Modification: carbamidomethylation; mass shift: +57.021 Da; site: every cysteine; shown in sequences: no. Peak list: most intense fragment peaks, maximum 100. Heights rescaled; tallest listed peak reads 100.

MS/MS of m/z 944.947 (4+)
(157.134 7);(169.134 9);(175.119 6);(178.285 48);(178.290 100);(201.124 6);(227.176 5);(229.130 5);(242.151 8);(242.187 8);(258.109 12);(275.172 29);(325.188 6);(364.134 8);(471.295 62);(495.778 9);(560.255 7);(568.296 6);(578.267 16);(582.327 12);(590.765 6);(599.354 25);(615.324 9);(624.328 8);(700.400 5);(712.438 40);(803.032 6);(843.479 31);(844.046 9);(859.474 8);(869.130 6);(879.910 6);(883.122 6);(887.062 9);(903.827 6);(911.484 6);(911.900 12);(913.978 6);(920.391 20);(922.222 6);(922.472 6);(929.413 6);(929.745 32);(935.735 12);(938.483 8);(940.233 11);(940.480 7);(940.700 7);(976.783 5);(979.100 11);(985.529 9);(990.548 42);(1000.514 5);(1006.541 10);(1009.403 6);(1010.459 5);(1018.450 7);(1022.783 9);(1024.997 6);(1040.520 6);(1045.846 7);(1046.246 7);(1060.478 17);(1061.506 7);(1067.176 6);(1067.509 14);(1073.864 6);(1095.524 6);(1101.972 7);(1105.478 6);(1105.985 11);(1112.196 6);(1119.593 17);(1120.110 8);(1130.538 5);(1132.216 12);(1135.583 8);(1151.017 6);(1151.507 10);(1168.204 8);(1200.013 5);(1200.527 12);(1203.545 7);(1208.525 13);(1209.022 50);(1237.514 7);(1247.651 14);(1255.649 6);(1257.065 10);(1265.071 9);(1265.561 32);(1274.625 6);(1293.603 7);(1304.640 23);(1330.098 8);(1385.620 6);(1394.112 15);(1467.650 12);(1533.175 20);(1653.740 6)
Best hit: YSMPVPMM[Oxidation]NIIN[Deamidated]GGEHADNNVDIQEFMIQPVGAK [toss-up]; YSMPVPM[Oxidation]MNIIN[Deamidated]GGEHADNNVDIQEFMIQPVGAK [long shot]; YSMPVPM[Oxidation]MNIINGGEHADN[Deamidated]NVDIQEFMIQPVGAK [long shot]; YSMPVPM[Oxidation]MNIINGGEHADNN[Deamidated]VDIQEFMIQPVGAK [long shot]
Marked peaks, taking the likeliest candidate: 201.124 y2-NH3, 227.176 int(II), 242.151 int(IQ), 258.109 int(QE), 275.172 y3, 325.188 int(QPV), 364.134 b3-H2O, 471.295 y5, 495.778 y9++, 560.255 b5-H2O, 578.267 b5, 582.327 y6-NH3, 599.354 y6, 615.324 y11-H2O++, 624.328 y11++, 712.438 y7, 843.479 y8, 990.548 y9, 1067.176 y29+++, 1067.509 y29+++ 13C, 1101.972 b20++, 1119.593 y10, 1151.507 b21++, 1200.013 b22-H2O++, 1209.022 b22++, 1247.651 y11, 1265.561 b23++, 1293.603 b11, 1394.112 b25++, 1467.650 b26++, 1533.175 b27++, 1653.740 b29++

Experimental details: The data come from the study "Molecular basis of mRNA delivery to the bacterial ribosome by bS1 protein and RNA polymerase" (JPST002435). The sample analysed here came from Escherichia coli. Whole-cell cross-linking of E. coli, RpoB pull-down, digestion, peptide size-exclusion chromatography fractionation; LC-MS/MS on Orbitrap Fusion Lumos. Conditions of this sample: fraction: peptide SEC fraction 6. The digestion used trypsin. Fragmentation was carried out by HCD, with Orbitrap Fusion Lumos as the instrument.